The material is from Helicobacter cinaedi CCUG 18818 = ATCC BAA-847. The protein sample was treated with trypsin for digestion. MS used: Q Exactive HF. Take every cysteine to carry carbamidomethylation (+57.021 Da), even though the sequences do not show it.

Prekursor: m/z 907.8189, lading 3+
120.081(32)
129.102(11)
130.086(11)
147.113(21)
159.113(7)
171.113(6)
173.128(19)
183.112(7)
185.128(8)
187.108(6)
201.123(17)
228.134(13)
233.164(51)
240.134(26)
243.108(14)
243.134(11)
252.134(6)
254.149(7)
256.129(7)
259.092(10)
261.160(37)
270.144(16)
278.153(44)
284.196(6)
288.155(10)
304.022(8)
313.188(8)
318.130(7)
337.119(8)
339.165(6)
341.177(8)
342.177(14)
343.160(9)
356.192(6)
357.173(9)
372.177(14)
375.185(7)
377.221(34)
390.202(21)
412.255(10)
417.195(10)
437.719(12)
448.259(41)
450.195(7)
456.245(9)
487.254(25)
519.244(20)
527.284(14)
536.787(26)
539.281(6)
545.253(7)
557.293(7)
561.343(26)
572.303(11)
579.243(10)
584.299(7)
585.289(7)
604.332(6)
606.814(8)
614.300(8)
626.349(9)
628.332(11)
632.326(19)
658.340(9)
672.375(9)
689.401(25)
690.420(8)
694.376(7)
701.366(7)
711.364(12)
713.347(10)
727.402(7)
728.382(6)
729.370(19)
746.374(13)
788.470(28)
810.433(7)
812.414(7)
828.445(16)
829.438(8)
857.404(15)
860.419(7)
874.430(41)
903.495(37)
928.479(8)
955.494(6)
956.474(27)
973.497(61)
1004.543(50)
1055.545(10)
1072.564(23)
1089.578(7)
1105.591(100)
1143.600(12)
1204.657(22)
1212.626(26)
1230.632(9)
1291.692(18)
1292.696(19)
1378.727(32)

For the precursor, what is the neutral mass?
2720.435 Da; that is (m/z − 1.00728) times 3.

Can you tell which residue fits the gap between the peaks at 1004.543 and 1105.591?
Difference 101.048, in line with threonine (T) (residue mass 101.048).

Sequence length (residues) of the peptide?
The peptide is 25 residues long.

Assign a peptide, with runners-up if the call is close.
FLEELNQVVASISSVTTDVQLAVMK
Probability: 99%

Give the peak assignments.
147.113: y1 | 278.153: y2 | 377.221: y3 | 448.259: y4 | 561.343: y5 | 689.401: y6 | 788.470: y7 | 903.495: y8 | 1004.543: y9 | 1105.591: y10 | 1204.657: y11 | 1291.692: y12 | 1378.727: y13 | 261.160: b2 | 390.202: b3 | 519.244: b4 | 632.326: b5 | 746.374: b6 | 874.430: b7 | 973.497: b8 | 1072.564: b9 | 1143.600: b10 | 1230.632: b11 | 129.102: y1-H2O | 130.086: y1-NH3 | 672.375: y6-NH3 | 857.404: b7-NH3 | 955.494: b8-H2O | 956.474: b8-NH3 | 1055.545: b9-NH3 | 1212.626: b11-H2O | 233.164: a2 | 604.332: a5 | 159.113: internal SV-CO | 171.113: internal VA | 173.128: internal SI-CO | 183.112: internal SI-H2O | 185.128: internal LA | 187.108: internal SV | 201.123: internal SI | 228.134: internal LN | 243.108: internal NQ | 243.134: internal LE | 259.092: internal EE | 270.144: internal SIS-H2O | 284.196: internal LAV | 288.155: internal SIS | 313.188: internal QLA | 318.130: internal TTD | 342.177: internal NQV | 343.160: internal DVQ | 356.192: internal LNQ | 372.177: internal LEE | 375.185: internal SISS | 412.255: internal VQLA | 417.195: internal VTTD | 456.245: internal DVQL | 120.081: imm F | 1292.696: y12 isotope

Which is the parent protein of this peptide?
histidine kinase (cheA, A0AAI8QHY6), residues 291 to 315.

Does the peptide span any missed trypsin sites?
Zero missed sites.

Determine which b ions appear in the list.
b2, b3, b4, b5, b6, b7, b8, b9, b10 and b11.

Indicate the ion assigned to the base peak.
The ion at m/z 1105.591 is y10, corresponding to the last 10 residues (TTDVQLAVMK), charge 1+.